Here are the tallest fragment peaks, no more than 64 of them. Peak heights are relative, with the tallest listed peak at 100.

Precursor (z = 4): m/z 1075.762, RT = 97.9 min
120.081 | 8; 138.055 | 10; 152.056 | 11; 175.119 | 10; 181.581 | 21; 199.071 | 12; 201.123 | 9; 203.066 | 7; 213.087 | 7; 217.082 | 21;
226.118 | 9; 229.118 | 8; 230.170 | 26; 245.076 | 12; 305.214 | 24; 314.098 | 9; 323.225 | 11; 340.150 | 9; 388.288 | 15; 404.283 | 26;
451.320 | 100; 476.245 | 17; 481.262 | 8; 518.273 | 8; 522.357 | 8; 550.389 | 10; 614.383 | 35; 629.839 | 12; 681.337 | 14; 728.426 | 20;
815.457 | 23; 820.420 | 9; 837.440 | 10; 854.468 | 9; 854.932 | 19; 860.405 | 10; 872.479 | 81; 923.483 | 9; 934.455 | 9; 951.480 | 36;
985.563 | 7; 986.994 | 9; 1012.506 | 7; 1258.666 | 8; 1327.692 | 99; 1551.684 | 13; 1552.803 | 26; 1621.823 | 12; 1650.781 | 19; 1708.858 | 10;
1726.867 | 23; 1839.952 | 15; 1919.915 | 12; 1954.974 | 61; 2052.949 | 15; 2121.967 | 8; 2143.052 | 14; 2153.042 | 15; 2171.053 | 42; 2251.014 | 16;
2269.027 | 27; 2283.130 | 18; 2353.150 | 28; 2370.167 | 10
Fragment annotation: 451.320 = y1; 1327.692 = b10-98; 872.479 = y5; 1954.974 = b16-98; 2171.053 = b18-98; 951.480 = b6; 614.383 = y2; 2269.027 = b18; 1552.803 = b12-98; 305.214 = whole tag; 1726.867 = b14-98; 815.457 = y4; 217.082 = int(SE); 728.426 = y3; 1650.781 = b12; 476.245 = b6^2; 2251.014 = b18-18; 2052.949 = b16; 1839.952 = b15-98; 2143.052 = y17-18; 681.337 = b4; 1919.915 = b15-18; 245.076 = int(DE); 629.839 = b9^2; 199.071 = int(SE-18); 860.405 = b13-18^2; 837.440 = b5; 923.483 = a6; 226.118 = int(PQ); 854.468 = y5-18; 934.455 = b6-17; 201.123 = int(SI); 2121.967 = b17-18; 229.118 = int(ID); 1258.666 = b9; 985.563 = y6; 203.066 = int(SD)
Interpretation: (tmtpro)-SSSDRNPPLS(ph)PQSSIDSELSASELDEDSIGSNYK(tmtpro)
Match probability: 0.90
Formula: C164[13C]14H286N43[15N]4O73P
Calculated mass: 4299.0201 Da
Intensity explained: 72%
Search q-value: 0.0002
Source protein: SLAIN motif-containing protein 2 (Slain2, Q8CI08)
Species: Mus musculus
Observed mass: 4299.019 Da
Residues the ladder does not order: S1-D4, P7-L9, S10-Q12, S13-D16, S17-E18, L19-S28

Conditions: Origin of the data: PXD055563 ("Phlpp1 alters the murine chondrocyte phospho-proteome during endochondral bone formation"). Biological source: Mus musculus. Sample details: material: chondrocytes; extract: phosphopeptide enriched (Fe-NTA); fraction: 09. Protease used: trypsin. Acquisition was done on Orbitrap Fusion Lumos.